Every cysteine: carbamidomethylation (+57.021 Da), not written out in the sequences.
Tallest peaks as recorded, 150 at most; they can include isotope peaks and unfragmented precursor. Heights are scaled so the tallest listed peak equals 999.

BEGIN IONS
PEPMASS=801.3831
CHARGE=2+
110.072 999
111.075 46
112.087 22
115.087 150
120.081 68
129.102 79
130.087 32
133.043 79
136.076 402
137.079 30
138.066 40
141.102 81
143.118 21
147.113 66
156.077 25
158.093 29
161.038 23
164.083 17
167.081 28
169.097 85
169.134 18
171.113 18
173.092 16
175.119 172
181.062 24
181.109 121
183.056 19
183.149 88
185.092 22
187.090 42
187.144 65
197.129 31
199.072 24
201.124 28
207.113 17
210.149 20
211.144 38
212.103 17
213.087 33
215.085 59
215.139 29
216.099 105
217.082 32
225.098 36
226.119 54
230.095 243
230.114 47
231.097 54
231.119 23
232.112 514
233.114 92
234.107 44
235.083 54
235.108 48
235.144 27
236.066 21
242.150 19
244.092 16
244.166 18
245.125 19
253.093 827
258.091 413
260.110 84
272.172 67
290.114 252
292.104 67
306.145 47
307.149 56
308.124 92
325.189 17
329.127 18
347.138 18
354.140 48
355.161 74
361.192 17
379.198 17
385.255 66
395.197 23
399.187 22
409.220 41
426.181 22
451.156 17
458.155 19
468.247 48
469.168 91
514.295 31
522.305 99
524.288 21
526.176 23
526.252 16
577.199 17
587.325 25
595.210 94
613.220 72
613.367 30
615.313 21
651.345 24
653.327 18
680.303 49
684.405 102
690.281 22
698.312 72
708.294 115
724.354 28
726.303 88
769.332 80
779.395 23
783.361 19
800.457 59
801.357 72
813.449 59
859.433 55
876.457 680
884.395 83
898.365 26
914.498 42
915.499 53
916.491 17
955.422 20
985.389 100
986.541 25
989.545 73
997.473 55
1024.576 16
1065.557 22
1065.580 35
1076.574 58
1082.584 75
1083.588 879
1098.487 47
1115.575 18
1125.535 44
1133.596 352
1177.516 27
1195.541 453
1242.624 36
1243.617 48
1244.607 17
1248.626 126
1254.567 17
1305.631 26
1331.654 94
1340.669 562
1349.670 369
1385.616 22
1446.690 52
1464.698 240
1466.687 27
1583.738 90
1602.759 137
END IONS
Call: HDTDGSIPQELFSR (confidence 99%)
Mods: none
Error: +2.2 ppm
Bonds covered: 11 of 13
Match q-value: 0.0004
Neutral mass: 1600.752 Da
Peak labels: 110.072 = H immonium | 111.075 = H immonium isotope | 112.087 = R-NH3 immonium | 120.081 = F immonium | 158.093 = y1-NH3 | 175.119 = y1 | 183.149 = int(IP-CO) | 199.072 = int(DT-H2O) | 201.124 = int(SI) | 207.113 = int(FS-CO) | 211.144 = int(IP) | 217.082 = int(DT) | 225.098 = a2 | 226.119 = int(PQ) | 235.083 = b2-H2O | 235.108 = int(FS) | 245.125 = y2-NH3 | 253.093 = b2 | 354.140 = b3 | 355.161 = int(PQE) | 409.220 = y3 | 451.156 = b4-H2O | 468.247 = int(IPQE) | 469.168 = b4 | 522.305 = y4 | 595.210 = b6-H2O | 613.220 = b6 | 615.313 = int(PQELF) | 651.345 = y5 | 698.312 = a7 | 708.294 = b7-H2O | 726.303 = b7 | 859.433 = y7-NH3 | 876.457 = y7 | 989.545 = y8 | 1076.574 = y9 | 1115.575 = y10-H2O | 1133.596 = y10 | 1248.626 = y11 | 1331.654 = y12-H2O | 1349.670 = y12 | 1446.690 = y13-H2O | 1464.698 = y13

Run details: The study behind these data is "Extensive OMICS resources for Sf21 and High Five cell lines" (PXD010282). The study covers Spodoptera frugiperda and Trichoplusia ni. Sample details: strain: Sf21; material: cells; extract: tryptic peptides, high pH reversed-phase prefractionated; method: MaxQuant Andromeda peak list, HCD FTMS. Enzyme used for proteolysis: trypsin. Peaks come from MaxQuant's processed lists, in which most multiply charged fragments are given as 1+.